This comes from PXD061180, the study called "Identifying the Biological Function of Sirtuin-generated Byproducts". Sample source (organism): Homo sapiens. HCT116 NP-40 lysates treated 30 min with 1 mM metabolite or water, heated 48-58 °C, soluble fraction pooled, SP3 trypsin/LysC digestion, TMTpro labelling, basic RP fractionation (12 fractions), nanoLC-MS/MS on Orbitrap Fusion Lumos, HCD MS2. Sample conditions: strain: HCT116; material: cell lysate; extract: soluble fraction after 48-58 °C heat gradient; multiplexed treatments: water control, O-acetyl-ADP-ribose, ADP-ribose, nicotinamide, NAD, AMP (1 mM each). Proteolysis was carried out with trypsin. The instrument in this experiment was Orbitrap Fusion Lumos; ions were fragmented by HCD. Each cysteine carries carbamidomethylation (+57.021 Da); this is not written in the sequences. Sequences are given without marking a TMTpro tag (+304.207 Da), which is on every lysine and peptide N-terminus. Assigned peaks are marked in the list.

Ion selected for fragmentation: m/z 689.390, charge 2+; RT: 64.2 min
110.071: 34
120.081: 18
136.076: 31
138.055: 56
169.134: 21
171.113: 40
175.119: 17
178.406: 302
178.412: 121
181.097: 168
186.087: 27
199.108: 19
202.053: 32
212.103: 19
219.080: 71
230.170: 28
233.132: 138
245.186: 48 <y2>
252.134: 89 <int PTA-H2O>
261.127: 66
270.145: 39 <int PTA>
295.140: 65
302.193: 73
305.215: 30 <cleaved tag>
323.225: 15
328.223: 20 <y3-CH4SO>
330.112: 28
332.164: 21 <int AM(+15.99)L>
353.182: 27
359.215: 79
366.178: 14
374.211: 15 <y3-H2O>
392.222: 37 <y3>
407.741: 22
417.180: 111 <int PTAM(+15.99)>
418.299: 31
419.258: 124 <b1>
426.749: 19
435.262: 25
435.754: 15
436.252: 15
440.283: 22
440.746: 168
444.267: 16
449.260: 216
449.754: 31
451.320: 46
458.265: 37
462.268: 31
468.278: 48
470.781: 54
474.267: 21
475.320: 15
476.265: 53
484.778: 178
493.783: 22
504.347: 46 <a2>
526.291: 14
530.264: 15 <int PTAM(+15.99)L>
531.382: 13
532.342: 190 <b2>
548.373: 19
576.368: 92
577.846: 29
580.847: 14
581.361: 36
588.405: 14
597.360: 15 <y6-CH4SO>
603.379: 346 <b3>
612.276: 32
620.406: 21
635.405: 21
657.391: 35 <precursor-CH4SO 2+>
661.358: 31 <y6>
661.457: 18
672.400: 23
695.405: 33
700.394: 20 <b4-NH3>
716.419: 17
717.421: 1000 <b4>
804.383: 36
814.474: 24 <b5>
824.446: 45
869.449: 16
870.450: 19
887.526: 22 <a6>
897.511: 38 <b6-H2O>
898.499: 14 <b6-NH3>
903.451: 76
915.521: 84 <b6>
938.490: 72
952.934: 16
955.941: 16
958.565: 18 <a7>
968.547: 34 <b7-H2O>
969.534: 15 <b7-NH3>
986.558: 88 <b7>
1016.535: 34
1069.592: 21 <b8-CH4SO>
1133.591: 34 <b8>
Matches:
* NIANPTAM(+15.99)LL (confidence 0.99)
Molecular formula: C54[13C]7H105N13[15N]2O18S
Cleavages seen: 8 of 9
Protein match: Isocitrate dehydrogenase [NAD] subunit beta, mitochondrial (IDH3B, O43837)
Position in protein: 318-327
Order not fixed by the main ion series: none